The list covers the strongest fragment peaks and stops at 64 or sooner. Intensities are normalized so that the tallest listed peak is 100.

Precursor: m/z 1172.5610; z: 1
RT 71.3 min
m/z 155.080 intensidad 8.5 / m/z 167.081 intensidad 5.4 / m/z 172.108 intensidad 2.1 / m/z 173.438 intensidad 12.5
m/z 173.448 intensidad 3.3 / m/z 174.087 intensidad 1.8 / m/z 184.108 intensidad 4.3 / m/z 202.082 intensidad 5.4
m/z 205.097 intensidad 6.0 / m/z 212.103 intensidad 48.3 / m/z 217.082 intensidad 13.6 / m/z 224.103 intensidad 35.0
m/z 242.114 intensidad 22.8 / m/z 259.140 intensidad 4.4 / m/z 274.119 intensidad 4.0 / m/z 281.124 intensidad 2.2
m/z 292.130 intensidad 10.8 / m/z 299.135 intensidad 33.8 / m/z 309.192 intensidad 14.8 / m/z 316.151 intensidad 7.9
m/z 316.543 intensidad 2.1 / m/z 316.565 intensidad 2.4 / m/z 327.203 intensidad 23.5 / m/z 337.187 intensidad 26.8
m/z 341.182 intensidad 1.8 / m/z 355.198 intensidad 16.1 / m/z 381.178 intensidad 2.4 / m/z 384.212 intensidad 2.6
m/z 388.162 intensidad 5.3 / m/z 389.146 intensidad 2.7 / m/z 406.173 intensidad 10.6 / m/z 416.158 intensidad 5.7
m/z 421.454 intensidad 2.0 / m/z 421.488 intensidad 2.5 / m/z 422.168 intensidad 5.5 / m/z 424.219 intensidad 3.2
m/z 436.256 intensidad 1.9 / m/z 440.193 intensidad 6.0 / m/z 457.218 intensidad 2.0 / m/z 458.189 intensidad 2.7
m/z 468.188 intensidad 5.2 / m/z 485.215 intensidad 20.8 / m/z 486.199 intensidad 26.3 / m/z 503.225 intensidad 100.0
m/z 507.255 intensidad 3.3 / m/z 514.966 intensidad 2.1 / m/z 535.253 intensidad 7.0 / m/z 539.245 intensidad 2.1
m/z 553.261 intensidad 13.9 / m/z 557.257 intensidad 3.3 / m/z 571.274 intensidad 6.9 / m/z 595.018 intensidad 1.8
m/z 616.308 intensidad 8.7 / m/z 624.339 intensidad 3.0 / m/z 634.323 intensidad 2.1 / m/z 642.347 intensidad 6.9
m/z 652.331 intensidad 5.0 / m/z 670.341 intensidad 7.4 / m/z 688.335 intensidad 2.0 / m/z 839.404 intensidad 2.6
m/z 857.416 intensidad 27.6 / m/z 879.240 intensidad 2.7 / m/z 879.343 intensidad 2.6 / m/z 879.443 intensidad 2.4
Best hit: SEVPGSIPNSW (almost certain)
PTMs: none
Calculated mass: 1171.5510 Da
Intensity explained: 55%
Backbone bonds with an ion: 7 of 10
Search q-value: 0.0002
From protein: DNA mismatch repair protein Mlh1 (MLH1, P40692)
Organism: Homo sapiens
Precursor neutral mass: 1171.554 Da
Residues the ladder does not order: S1-E2, P4-S6
Explained peaks:
m/z 155.080 intensidad 8.5 (?) / m/z 167.081 intensidad 5.4 (?) / m/z 172.108 intensidad 2.1 (?) / m/z 173.438 intensidad 12.5 (?)
m/z 173.448 intensidad 3.3 (?) / m/z 174.087 intensidad 1.8 (?) / m/z 184.108 intensidad 4.3 (?) / m/z 202.082 intensidad 5.4 (?)
m/z 205.097 intensidad 6.0 (y1) / m/z 212.103 intensidad 48.3 (?) / m/z 217.082 intensidad 13.6 (b2) / m/z 224.103 intensidad 35.0 (internal PGS-H2O)
m/z 242.114 intensidad 22.8 (internal PGS) / m/z 259.140 intensidad 4.4 (?) / m/z 274.119 intensidad 4.0 (y2-H2O) / m/z 281.124 intensidad 2.2 (internal PNS-H2O)
m/z 292.130 intensidad 10.8 (y2) / m/z 299.135 intensidad 33.8 (internal PNS) / m/z 309.192 intensidad 14.8 (?) / m/z 316.151 intensidad 7.9 (b3)
m/z 316.543 intensidad 2.1 (?) / m/z 316.565 intensidad 2.4 (?) / m/z 327.203 intensidad 23.5 (?) / m/z 337.187 intensidad 26.8 (?)
m/z 341.182 intensidad 1.8 (internal VPGS) / m/z 355.198 intensidad 16.1 (internal PGSI) / m/z 381.178 intensidad 2.4 (?) / m/z 384.212 intensidad 2.6 (?)
m/z 388.162 intensidad 5.3 (y3-H2O) / m/z 389.146 intensidad 2.7 (?) / m/z 406.173 intensidad 10.6 (y3) / m/z 416.158 intensidad 5.7 (?)
m/z 421.454 intensidad 2.0 (?) / m/z 421.488 intensidad 2.5 (?) / m/z 422.168 intensidad 5.5 (?) / m/z 424.219 intensidad 3.2 (?)
m/z 436.256 intensidad 1.9 (?) / m/z 440.193 intensidad 6.0 (?) / m/z 457.218 intensidad 2.0 (?) / m/z 458.189 intensidad 2.7 (?)
m/z 468.188 intensidad 5.2 (?) / m/z 485.215 intensidad 20.8 (y4-H2O) / m/z 486.199 intensidad 26.3 (?) / m/z 503.225 intensidad 100.0 (y4)
m/z 507.255 intensidad 3.3 (?) / m/z 514.966 intensidad 2.1 (?) / m/z 535.253 intensidad 7.0 (?) / m/z 539.245 intensidad 2.1 (b6-H2O)
m/z 553.261 intensidad 13.9 (?) / m/z 557.257 intensidad 3.3 (b6) / m/z 571.274 intensidad 6.9 (?) / m/z 595.018 intensidad 1.8 (?)
m/z 616.308 intensidad 8.7 (y5) / m/z 624.339 intensidad 3.0 (?) / m/z 634.323 intensidad 2.1 (?) / m/z 642.347 intensidad 6.9 (a7)
m/z 652.331 intensidad 5.0 (b7-H2O) / m/z 670.341 intensidad 7.4 (b7) / m/z 688.335 intensidad 2.0 (?) / m/z 839.404 intensidad 2.6 (y8-H2O)
m/z 857.416 intensidad 27.6 (y8) / m/z 879.240 intensidad 2.7 (?) / m/z 879.343 intensidad 2.6 (?) / m/z 879.443 intensidad 2.4 (?)

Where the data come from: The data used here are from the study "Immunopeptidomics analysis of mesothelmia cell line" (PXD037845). Sample source (organism): Homo sapiens. The spectra come from peptides that were not subjected to protease digestion. Instrument = Orbitrap Fusion.